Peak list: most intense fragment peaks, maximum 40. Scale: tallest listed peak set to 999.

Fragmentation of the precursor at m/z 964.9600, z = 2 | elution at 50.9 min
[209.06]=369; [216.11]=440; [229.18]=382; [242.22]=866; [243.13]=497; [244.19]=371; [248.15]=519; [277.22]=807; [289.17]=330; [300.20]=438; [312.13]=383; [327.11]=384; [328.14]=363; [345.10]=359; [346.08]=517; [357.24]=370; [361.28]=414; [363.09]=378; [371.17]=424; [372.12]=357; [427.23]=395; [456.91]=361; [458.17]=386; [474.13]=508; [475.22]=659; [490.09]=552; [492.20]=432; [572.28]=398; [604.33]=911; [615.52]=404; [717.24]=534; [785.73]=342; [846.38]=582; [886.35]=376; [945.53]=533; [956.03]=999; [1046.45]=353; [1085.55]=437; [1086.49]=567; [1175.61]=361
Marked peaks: 248.15 y2 +TK | 361.28 y3 +L | 604.33 y5 +NE | 846.38 y7 +EL | 945.53 y8 +V | 1046.45 y9 +T | 1175.61 y10 +E | 216.11 b2 +QS | 363.09 b3 +F | 492.20 b4 +E | 345.10 b3-H2O | 475.22 b4-NH3 | 956.03 prec-H2O^2
Putative peptide: QSFEFDETVELNELTK
Assignment confidence: confident, 99%
Chemical formula: C85H129N19O32; Matched intensity: 36%; Backbone bonds with an ion: 10 of 15; Protein's organism: Bacillus subtilis

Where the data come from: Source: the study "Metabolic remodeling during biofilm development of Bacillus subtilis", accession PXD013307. The sample was obtained from Bacillus subtilis subsp. subtilis NCIB 3610 = ATCC 6051 = DSM 10. Peptides were generated by digestion with trypsin. The peptide ions were fragmented by HCD. MS2 resolution: low (0.5 m/z tolerance).